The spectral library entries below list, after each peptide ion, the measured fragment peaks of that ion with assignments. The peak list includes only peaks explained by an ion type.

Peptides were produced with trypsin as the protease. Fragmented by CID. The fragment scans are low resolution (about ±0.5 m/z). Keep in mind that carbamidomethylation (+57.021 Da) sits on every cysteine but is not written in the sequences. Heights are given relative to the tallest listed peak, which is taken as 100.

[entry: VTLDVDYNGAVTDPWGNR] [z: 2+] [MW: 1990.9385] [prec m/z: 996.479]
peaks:
429.29 / 3% "b4" | 528.31 / 3% "b5" | 611.36 / 2% "y5-H2O" | 612.30 / 6% "y5-NH3" | 629.36 / 100% "y5" | 630.39 / 25% "y5 isotope" | 643.44 / 3% "b6" | 744.34 / 25% "y6" | 745.31 / 9% "y6 isotope" | 788.45 / 5% "b7-H2O"
806.51 / 4% "b7" | 828.46 / 3% "y7-NH3" | 845.43 / 52% "y7" | 846.37 / 22% "y7 isotope" | 902.50 / 4% "b8-H2O" | 903.48 / 5% "b8-NH3" | 904.45 / 2% "b8-NH3 isotope" | 1015.50 / 11% "y9" | 1016.55 / 5% "y9 isotope" | 1030.60 / 6% "b10-H2O"
1048.53 / 9% "b10" | 1049.55 / 5% "b10 isotope" | 1072.57 / 26% "y10" | 1073.57 / 13% "y10 isotope" | 1129.60 / 8% "b11-H2O" | 1130.56 / 9% "b11-NH3" | 1131.65 / 3% "b11-NH3 isotope" | 1147.58 / 16% "b11" | 1148.61 / 7% "b11 isotope" | 1186.62 / 21% "y11"
1187.64 / 11% "y11 isotope" | 1230.65 / 5% "b12-H2O" | 1231.64 / 5% "b12-NH3" | 1232.65 / 2% "b12-NH3 isotope" | 1248.63 / 8% "b12" | 1249.70 / 5% "b12 isotope" | 1332.67 / 4% "y12-NH3" | 1346.71 / 6% "b13-NH3" | 1349.70 / 10% "y12" | 1350.71 / 6% "y12 isotope"
1363.61 / 16% "b13" | 1364.65 / 11% "b13 isotope" | 1464.67 / 16% "y13" | 1465.68 / 9% "y13 isotope" | 1563.75 / 4% "y14" | 1564.81 / 3% "y14 isotope" | 1646.77 / 3% "b15" | 1647.96 / 2% "b15 isotope" | 1678.92 / 2% "y15" | 1679.82 / 2% "y15 isotope"
$$$$
Confidence: confident

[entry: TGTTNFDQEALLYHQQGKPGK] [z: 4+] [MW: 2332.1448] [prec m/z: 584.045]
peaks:
301.20 / 11% "y3" | 423.87 / 11% "y11 3+" | 440.33 / 22% "y8 2+" | 457.26 / 12% "b5-H2O" | 497.88 / 13% "b9 2+" | 578.53 / 7% "y10 2+" | 620.57 / 9% "y16 3+" | 635.02 / 100% "y11 2+" | 658.50 / 9% "y17 3+" | 670.61 / 98% "y12 2+"
692.23 / 10% "y18 3+" | 735.13 / 55% "y13 2+" | 737.34 / 8% "b7" | 742.41 / 7% "y7" | 799.21 / 10% "y14 2+" | 856.54 / 6% "y15 2+" | 865.34 / 5% "b8" | 994.38 / 6% "b9" | 995.41 / 3% "b9 isotope"
$$$$
Confidence: confident

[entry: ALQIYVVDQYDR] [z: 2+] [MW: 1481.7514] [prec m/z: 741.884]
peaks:
313.30 / 15% "b3" | 426.37 / 16% "b4" | 453.35 / 15% "y3" | 529.44 / 20% "y8 2+" | 561.45 / 13% "a5" | 563.35 / 10% "y4-H2O" | 564.34 / 12% "y4-NH3" | 581.26 / 58% "y4" | 589.45 / 26% "b5" | 649.91 / 42% "y10 2+"
787.45 / 40% "b7" | 788.55 / 9% "b7 isotope" | 795.40 / 80% "y6" | 796.46 / 16% "y6 isotope" | 894.54 / 66% "y7" | 1057.54 / 100% "y8" | 1058.59 / 17% "y8 isotope" | 1170.71 / 28% "y9" | 1171.67 / 10% "y9 isotope" | 1193.70 / 13% "b10"
$$$$
Confidence: confident

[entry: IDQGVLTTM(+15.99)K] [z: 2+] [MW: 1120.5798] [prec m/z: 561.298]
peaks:
229.12 / 8% "b2" | 294.25 / 7% "y2" | 357.27 / 11% "b3" | 395.26 / 20% "y3" | 414.31 / 6% "b4" | 438.41 / 51% "y8-H2O 2+" | 478.29 / 15% "y4-H2O" | 485.33 / 8% "a5" | 591.32 / 7% "y5-H2O" | 598.37 / 3% "a6"
609.38 / 100% "y5" | 610.38 / 18% "y5 isotope" | 626.43 / 13% "b6" | 690.48 / 4% "y6-H2O" | 708.49 / 14% "y6" | 727.39 / 4% "b7" | 765.46 / 58% "y7" | 766.50 / 11% "y7 isotope" | 876.51 / 7% "y8-NH3" | 893.52 / 19% "y8"
894.57 / 5% "y8 isotope" | 975.47 / 3% "b9" | 1008.51 / 13% "y9" | 1009.56 / 5% "y9 isotope"
$$$$
Confidence: confident

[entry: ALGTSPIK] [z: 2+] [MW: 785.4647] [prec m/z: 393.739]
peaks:
157.16 / 15% "a2" | 185.10 / 16% "b2" | 444.30 / 3% "y4" | 545.39 / 3% "y5" | 584.37 / 11% "y6-H2O" | 602.39 / 100% "y6" | 603.37 / 12% "y6 isotope"
$$$$
Confidence: confident

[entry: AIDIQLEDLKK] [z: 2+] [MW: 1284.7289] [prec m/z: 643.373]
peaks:
300.18 / 28% "b3" | 385.31 / 11% "a4" | 388.43 / 10% "y3" | 413.35 / 8% "b4" | 503.30 / 20% "y4" | 504.29 / 6% "y4 isotope" | 551.48 / 100% "y9 2+" | 745.46 / 60% "y6" | 746.45 / 20% "y6 isotope" | 783.50 / 6% "b7"
855.54 / 16% "y7-H2O" | 856.49 / 25% "y7-NH3" | 857.52 / 14% "y7-NH3 isotope" | 873.48 / 60% "y7" | 874.47 / 24% "y7 isotope" | 986.61 / 26% "y8" | 987.61 / 9% "y8 isotope" | 1011.51 / 11% "b9" | 1012.63 / 7% "b9 isotope" | 1101.58 / 54% "y9"
1102.59 / 28% "y9 isotope"
$$$$
Confidence: confident